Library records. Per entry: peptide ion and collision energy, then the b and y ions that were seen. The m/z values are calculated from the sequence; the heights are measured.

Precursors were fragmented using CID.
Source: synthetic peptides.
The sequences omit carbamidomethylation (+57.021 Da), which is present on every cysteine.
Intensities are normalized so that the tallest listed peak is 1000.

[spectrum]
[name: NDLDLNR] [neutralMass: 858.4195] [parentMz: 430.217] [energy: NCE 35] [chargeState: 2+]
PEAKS
m/z 175.119 ab 30 label y1
m/z 230.077 ab 470 label b2
m/z 289.162 ab 140 label y2
m/z 315.682 ab 50 label y5^2
m/z 343.161 ab 500 label b3
m/z 373.196 ab 20 label y6^2
m/z 402.246 ab 330 label y3
m/z 458.188 ab 160 label b4
m/z 517.273 ab 830 label y4
m/z 571.272 ab 40 label b5
m/z 630.357 ab 1000 label y5
m/z 685.315 ab 20 label b6
m/z 745.384 ab 40 label y6

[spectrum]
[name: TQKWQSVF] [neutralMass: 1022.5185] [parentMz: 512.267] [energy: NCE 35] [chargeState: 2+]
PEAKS
m/z 166.086 ab 271 label y1
m/z 230.114 ab 222 label b2
m/z 265.155 ab 62 label y2
m/z 272.648 ab 25 label b4^2
m/z 336.677 ab 37 label b5^2
m/z 352.187 ab 86 label y3
m/z 358.208 ab 49 label b3
m/z 380.193 ab 86 label b6^2
m/z 397.713 ab 37 label y6^2
m/z 429.727 ab 1000 label b7^2
m/z 461.743 ab 62 label y7^2
m/z 480.245 ab 123 label y4
m/z 544.288 ab 62 label b4
m/z 666.325 ab 74 label y5
m/z 672.346 ab 271 label b5
m/z 759.378 ab 123 label b6
m/z 794.420 ab 444 label y6
m/z 858.447 ab 556 label b7

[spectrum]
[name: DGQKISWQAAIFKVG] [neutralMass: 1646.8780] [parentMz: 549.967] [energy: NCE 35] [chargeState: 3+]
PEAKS
m/z 175.108 ab 60 label y2
m/z 282.181 ab 30 label y5^2
m/z 301.114 ab 30 label b3
m/z 303.203 ab 70 label y3
m/z 315.166 ab 30 label b6^2
m/z 317.700 ab 20 label y6^2
m/z 353.218 ab 70 label y7^2
m/z 408.206 ab 100 label b7^2
m/z 417.248 ab 100 label y8^2
m/z 429.209 ab 110 label b4
m/z 450.271 ab 520 label y4
m/z 472.235 ab 530 label b8^2
m/z 507.754 ab 430 label b9^2
m/z 510.287 ab 120 label y9^2
m/z 542.293 ab 110 label b5
m/z 563.355 ab 570 label y5
m/z 599.814 ab 330 label b11^2
m/z 610.345 ab 20 label y11^2
m/z 629.325 ab 80 label b6
m/z 634.392 ab 470 label y6
m/z 673.349 ab 230 label b12^2
m/z 674.393 ab 160 label y12^2
m/z 705.429 ab 430 label y7
m/z 737.396 ab 1000 label b13^2
m/z 738.422 ab 300 label y13^2
m/z 786.930 ab 470 label b14^2
m/z 815.405 ab 80 label b7
m/z 943.463 ab 60 label b8
m/z 1014.500 ab 30 label b9
m/z 1085.537 ab 60 label b10
m/z 1198.621 ab 40 label b11
m/z 1345.690 ab 20 label b12

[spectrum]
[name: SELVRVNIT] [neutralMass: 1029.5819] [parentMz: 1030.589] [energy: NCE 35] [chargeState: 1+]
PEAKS
m/z 330.166 ab 76 label b3
m/z 429.234 ab 63 label b4
m/z 585.336 ab 367 label b5
m/z 602.362 ab 51 label y5
m/z 684.404 ab 63 label b6
m/z 701.430 ab 177 label y6
m/z 798.447 ab 456 label b7
m/z 814.515 ab 1000 label y7
m/z 911.531 ab 658 label b8
m/z 943.557 ab 13 label y8

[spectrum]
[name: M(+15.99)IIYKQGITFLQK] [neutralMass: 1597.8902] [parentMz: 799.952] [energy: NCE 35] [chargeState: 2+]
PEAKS
m/z 261.127 ab 106 label b2
m/z 275.171 ab 85 label y2
m/z 374.211 ab 575 label b3
m/z 375.231 ab 64 label y6^2
m/z 388.255 ab 192 label y3
m/z 397.217 ab 21 label b6^2
m/z 403.742 ab 43 label y7^2
m/z 425.728 ab 64 label b7^2
m/z 467.771 ab 170 label y8^2
m/z 482.270 ab 21 label b8^2
m/z 531.819 ab 106 label y9^2
m/z 532.794 ab 128 label b9^2
m/z 535.324 ab 255 label y4
m/z 537.274 ab 213 label b4
m/z 606.328 ab 64 label b10^2
m/z 613.351 ab 192 label y10^2
m/z 636.372 ab 638 label y5
m/z 662.870 ab 85 label b11^2
m/z 665.369 ab 298 label b5
m/z 669.893 ab 489 label y11^2
m/z 726.435 ab 234 label y12^2
m/z 749.456 ab 170 label y6
m/z 793.428 ab 64 label b6
m/z 806.477 ab 319 label y7
m/z 850.449 ab 43 label b7
m/z 934.536 ab 830 label y8
m/z 963.533 ab 298 label b8
m/z 1062.631 ab 745 label y9
m/z 1064.581 ab 192 label b9
m/z 1211.649 ab 170 label b10
m/z 1225.694 ab 1000 label y10
m/z 1324.733 ab 298 label b11
m/z 1338.778 ab 426 label y11
m/z 1451.862 ab 43 label y12
m/z 1452.792 ab 106 label b12

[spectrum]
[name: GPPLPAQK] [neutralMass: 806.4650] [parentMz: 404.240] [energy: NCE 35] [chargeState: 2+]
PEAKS
m/z 147.113 ab 30 label y1
m/z 155.081 ab 220 label b2
m/z 252.134 ab 40 label b3
m/z 327.203 ab 130 label y6^2
m/z 365.218 ab 110 label b4
m/z 375.729 ab 40 label y7^2
m/z 443.261 ab 200 label y4
m/z 462.271 ab 10 label b5
m/z 533.308 ab 20 label b6
m/z 556.345 ab 80 label y5
m/z 653.398 ab 1000 label y6
m/z 661.367 ab 30 label b7

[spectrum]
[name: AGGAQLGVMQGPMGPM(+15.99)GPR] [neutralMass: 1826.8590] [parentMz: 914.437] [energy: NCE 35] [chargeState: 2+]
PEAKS
m/z 329.193 ab 66 label y3
m/z 385.183 ab 53 label b5
m/z 476.229 ab 13 label y4
m/z 498.267 ab 158 label b6
m/z 555.289 ab 53 label b7
m/z 573.281 ab 197 label y5
m/z 630.303 ab 395 label y6
m/z 637.296 ab 118 label y12^2
m/z 654.357 ab 355 label b8
m/z 665.807 ab 26 label y13^2
m/z 722.349 ab 66 label y14^2
m/z 761.343 ab 26 label y7
m/z 785.397 ab 329 label b9
m/z 786.378 ab 250 label y15^2
m/z 821.897 ab 39 label y16^2
m/z 858.396 ab 671 label y8
m/z 878.918 ab 53 label y18^2
m/z 970.477 ab 290 label b11
m/z 1043.476 ab 566 label y10
m/z 1067.530 ab 13 label b12
m/z 1174.517 ab 1000 label y11
m/z 1198.571 ab 250 label b13
m/z 1255.592 ab 132 label b14
m/z 1273.585 ab 158 label y12
m/z 1330.606 ab 619 label y13
m/z 1443.691 ab 184 label y14
m/z 1499.680 ab 79 label b16
m/z 1556.702 ab 26 label b17

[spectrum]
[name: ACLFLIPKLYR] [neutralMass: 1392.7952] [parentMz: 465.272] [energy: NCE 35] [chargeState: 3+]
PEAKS
m/z 232.075 ab 80 label b2
m/z 338.711 ab 40 label y5^2
m/z 345.159 ab 20 label b3
m/z 395.253 ab 30 label y6^2
m/z 451.795 ab 30 label y7^2
m/z 525.329 ab 140 label y8^2
m/z 581.871 ab 1000 label y9^2
m/z 605.312 ab 10 label b5
m/z 661.886 ab 70 label y10^2
m/z 676.414 ab 40 label y5

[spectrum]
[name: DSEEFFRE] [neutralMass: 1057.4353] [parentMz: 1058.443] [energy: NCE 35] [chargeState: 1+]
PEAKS
m/z 451.230 ab 10 label y3
m/z 598.298 ab 140 label y4
m/z 608.220 ab 10 label b5
m/z 727.341 ab 190 label y5
m/z 755.288 ab 10 label b6
m/z 856.384 ab 20 label y6
m/z 911.389 ab 130 label b7
m/z 943.416 ab 1000 label y7

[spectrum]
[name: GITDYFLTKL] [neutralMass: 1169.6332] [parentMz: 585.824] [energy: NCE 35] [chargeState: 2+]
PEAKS
m/z 171.113 ab 20 label b2
m/z 260.197 ab 130 label y2
m/z 272.160 ab 40 label b3
m/z 361.245 ab 110 label y3
m/z 387.187 ab 50 label b4
m/z 450.247 ab 20 label y7^2
m/z 474.329 ab 80 label y4
m/z 500.771 ab 150 label y8^2
m/z 520.277 ab 1000 label b9^2
m/z 550.251 ab 320 label b5
m/z 557.313 ab 540 label y9^2
m/z 621.397 ab 70 label y5
m/z 697.319 ab 710 label b6
m/z 784.460 ab 70 label y6
m/z 810.403 ab 280 label b7
m/z 899.487 ab 60 label y7
m/z 911.451 ab 560 label b8
m/z 1000.535 ab 230 label y8
m/z 1039.546 ab 580 label b9

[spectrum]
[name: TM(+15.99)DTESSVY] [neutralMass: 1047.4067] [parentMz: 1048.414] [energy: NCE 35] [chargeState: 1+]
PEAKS
m/z 364.117 ab 56 label b3
m/z 465.165 ab 42 label b4
m/z 584.256 ab 14 label y5
m/z 594.208 ab 111 label b5
m/z 681.240 ab 83 label b6
m/z 685.304 ab 56 label y6
m/z 768.272 ab 125 label b7
m/z 867.340 ab 1000 label b8

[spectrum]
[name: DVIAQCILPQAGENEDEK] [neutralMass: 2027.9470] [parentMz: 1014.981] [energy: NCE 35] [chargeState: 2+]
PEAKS
m/z 399.224 ab 10 label b4
m/z 510.217 ab 30 label y9^2
m/z 527.282 ab 20 label b5
m/z 634.268 ab 30 label y5
m/z 687.313 ab 30 label b6
m/z 763.310 ab 20 label y6
m/z 800.397 ab 140 label b7
m/z 815.872 ab 20 label y14^2
m/z 820.332 ab 100 label y7
m/z 851.391 ab 90 label y15^2
m/z 891.369 ab 80 label y8
m/z 907.933 ab 60 label y16^2
m/z 913.481 ab 430 label b8
m/z 957.467 ab 30 label y17^2
m/z 1116.480 ab 1000 label y10
m/z 1138.593 ab 40 label b10
m/z 1209.630 ab 70 label b11
m/z 1229.564 ab 240 label y11
m/z 1342.649 ab 50 label y12
m/z 1395.694 ab 20 label b13
m/z 1502.679 ab 60 label y13
m/z 1638.779 ab 20 label b15